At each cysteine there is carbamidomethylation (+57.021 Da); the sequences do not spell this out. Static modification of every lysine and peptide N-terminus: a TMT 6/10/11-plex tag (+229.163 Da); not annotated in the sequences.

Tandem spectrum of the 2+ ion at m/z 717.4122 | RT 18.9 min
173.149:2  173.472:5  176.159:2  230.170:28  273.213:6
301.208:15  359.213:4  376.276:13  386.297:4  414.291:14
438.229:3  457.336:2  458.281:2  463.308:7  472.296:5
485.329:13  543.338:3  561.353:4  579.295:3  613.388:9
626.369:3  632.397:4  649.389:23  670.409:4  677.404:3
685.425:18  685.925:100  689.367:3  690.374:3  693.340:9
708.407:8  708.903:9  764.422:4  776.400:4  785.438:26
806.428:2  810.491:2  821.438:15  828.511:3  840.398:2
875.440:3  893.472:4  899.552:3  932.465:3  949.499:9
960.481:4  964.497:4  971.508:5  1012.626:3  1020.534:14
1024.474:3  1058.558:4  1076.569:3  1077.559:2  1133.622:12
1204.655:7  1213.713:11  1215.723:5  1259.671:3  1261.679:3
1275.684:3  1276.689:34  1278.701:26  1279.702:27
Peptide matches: {"ALAQGDWSK": 0.99}
Modified residues: only the fixed ones
Chemical formula: C59[13C]8H106N14[15N]2O18
Matched intensity: 42%
Cleavages seen: 8 of 8
Protein match: Eukaryotic translation initiation factor 3 subunit C (CHLRE_04g217550v5, A0A2K3DTD5)
Organism: Chlamydomonas reinhardtii
Order taken from the database: none
Explained peaks:
| m/z | ion |
|---|---|
| 376.276 | y1 |
| 463.308 | y2 |
| 649.389 | y3 |
| 764.422 | y4 |
| 821.438 | y5 |
| 949.499 | y6 |
| 1020.534 | y7 |
| 1133.622 | y8 |
| 301.208 | b1 |
| 414.291 | b2 |
| 485.329 | b3 |
| 613.388 | b4 |
| 670.409 | b5 |
| 785.438 | b6 |
| 971.508 | b7 |
| 1058.558 | b8 |
| 932.465 | y6-NH3 |
| 273.213 | a1 |
| 386.297 | a2 |
| 457.336 | a3 |
| 708.407 | precursor-H2O^2 |
| 708.903 | precursor-NH3^2 |
| 230.170 | tag ion |
Looks chimeric with: ELAM[Oxidation]IAGQK, 2+, precursor 717.92. Ions: b2 472.296, b3 543.338, y3 561.353, y4 632.397, b4 690.374

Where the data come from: The sample is from Chlamydomonas reinhardtii. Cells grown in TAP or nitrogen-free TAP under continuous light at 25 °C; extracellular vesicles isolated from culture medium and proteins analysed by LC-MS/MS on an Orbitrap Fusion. The sample: material: extracellular vesicles from culture medium. The protease used was trypsin. Data were collected with HCD fragmentation on Orbitrap Fusion.